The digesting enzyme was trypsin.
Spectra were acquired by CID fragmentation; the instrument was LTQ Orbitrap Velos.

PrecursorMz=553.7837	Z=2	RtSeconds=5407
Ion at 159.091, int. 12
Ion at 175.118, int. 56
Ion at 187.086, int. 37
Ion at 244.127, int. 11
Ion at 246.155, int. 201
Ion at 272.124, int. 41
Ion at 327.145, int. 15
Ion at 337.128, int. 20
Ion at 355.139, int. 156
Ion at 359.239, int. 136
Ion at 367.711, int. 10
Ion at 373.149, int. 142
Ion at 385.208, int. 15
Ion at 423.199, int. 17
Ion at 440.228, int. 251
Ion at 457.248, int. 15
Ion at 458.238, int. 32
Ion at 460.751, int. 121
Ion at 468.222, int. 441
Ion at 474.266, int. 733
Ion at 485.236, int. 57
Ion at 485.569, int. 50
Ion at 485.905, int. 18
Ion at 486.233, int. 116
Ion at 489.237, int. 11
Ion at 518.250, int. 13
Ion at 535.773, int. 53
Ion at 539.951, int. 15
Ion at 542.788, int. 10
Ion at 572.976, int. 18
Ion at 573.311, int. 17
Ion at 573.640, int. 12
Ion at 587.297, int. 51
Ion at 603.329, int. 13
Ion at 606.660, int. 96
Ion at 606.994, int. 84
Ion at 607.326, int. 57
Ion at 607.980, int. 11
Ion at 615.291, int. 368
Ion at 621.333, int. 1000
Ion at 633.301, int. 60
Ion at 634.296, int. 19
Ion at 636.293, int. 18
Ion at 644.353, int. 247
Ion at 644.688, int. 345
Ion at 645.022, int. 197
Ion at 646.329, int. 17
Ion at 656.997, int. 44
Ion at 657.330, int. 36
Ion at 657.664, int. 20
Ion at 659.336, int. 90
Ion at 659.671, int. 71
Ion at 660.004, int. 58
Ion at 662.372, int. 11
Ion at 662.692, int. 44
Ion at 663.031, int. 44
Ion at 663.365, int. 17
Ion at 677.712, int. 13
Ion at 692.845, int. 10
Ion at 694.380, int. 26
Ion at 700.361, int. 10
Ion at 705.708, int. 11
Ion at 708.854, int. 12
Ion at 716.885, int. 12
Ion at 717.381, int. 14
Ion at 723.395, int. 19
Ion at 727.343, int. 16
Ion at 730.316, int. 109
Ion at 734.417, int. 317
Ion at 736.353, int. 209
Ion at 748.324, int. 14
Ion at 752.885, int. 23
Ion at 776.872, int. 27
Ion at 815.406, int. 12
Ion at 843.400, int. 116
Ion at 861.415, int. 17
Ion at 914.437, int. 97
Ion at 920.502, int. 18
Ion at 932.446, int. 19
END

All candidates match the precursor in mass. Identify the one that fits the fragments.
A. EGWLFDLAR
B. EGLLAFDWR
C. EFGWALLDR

Candidate A, EGWLFDLAR. Matching b and y ions: 15 for A, 4 for B and 2 for C.

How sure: 99%
Fragment matches: 621.333 y5 | 474.266 y4 | 468.222 b4-H2O | 615.291 b5-H2O | 734.417 y6 | 246.155 y2 | 355.139 b3-H2O | 373.149 b3 | 359.239 y3 | 460.751 y7^2 | 843.400 b7-H2O | 486.233 b4 | 730.316 b6-H2O | 914.437 b8-H2O | 633.301 b5 | 175.118 y1 | 458.238 a4 | 932.446 b8 | 920.502 y7 | 861.415 b7 | 748.324 b6 | 159.091 immonium W | 367.711 y6^2